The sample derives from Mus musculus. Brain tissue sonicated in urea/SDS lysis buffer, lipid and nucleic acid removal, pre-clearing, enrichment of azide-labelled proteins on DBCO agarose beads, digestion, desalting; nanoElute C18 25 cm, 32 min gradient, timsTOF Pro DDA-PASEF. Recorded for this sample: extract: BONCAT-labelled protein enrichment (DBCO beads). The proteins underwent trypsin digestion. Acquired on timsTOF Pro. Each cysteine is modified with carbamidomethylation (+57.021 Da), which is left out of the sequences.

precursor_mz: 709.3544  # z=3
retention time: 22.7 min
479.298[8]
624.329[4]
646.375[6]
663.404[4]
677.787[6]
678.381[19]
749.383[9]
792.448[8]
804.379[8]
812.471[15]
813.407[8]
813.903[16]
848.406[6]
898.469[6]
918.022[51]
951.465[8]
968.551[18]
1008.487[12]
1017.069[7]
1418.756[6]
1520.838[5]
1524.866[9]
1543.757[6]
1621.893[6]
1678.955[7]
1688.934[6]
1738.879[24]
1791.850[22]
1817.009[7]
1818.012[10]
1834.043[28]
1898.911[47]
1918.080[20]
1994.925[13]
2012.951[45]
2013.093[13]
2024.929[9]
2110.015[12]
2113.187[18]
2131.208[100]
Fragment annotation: 479.298 is y4, 813.407 is y14++, 1738.879 is y15 +L, 1898.911 is y16 +C, 2012.951 is y17 +N, 813.903 is y14++ iso1
Leading candidate: INCLEGSHEFFEAIGFKK
ID confidence: 0.90
Competing matches: -
Modified residues: only the fixed ones
Monoisotopic mass: 2125.0303 Da
Source protein: UBX domain-containing protein 6 (Ubxn6, Q99PL6)